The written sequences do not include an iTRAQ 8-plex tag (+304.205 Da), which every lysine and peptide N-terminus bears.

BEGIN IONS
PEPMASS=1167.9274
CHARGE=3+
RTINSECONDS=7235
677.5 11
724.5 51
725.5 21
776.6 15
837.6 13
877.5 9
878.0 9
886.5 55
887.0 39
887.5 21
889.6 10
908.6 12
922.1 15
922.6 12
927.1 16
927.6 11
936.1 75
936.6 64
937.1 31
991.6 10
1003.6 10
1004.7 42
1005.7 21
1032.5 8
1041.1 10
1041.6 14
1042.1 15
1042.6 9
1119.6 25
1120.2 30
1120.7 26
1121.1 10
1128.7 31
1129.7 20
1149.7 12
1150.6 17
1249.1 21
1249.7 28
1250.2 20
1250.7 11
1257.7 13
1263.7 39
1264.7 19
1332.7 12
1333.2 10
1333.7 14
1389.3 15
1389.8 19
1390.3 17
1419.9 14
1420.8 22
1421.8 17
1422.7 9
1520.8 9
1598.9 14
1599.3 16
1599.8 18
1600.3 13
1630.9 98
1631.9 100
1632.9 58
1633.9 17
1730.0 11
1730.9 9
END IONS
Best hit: TTGIVLDSGDGVTHN[Deamidated]VPIYEGYALPHAIMR
Confidence: 75%
Other candidates: TTGIVLDSGDGVTHNVPIYEGYALPHAIMR via the M+1 peak 10%; something else 15%
Neutral mass: 3500.760 Da
Fragment matches (top candidate):
b4 677.5
y6 724.5
y6 iso1 725.5
b5 776.6
y7 837.6
b15-H2O++ 878.0
b15++ 887.0
b6 889.6
y8 908.6
b16-H2O++ 927.6
b16++ 936.6
y17++ 991.6
b7 1004.7
b7 iso1 1005.7
b18++ 1041.6
y20++ 1120.2
y10 1128.7
y10 iso1 1129.7
y23++ 1249.7
y11 1257.7
b10 1263.7
b10 iso1 1264.7
b23++ 1333.2
b24++ 1389.8
b12 1419.9
y12 1420.8
y12 iso1 1421.8
b13 1520.8
b28++ 1598.9
y14 1630.9
y14 iso1 1631.9
y15 1730.0
y15 iso1 1730.9

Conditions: The sample comes from Rattus norvegicus. Recorded for this sample: strain: Sprague Dawley; material: primary neonatal cardiomyocytes; treatment: anti-Flag immunoprecipitation; medium: DMEM/F12 with 10% fetal bovine serum; mixed conditions: 3 Flag-MEF2A transfected and 3 non-transfected control IPs. The peptides result from digestion with trypsin. The measurements used Orbitrap Fusion as the mass spectrometer and CID for fragmentation. Fragment tolerance: 0.5 m/z.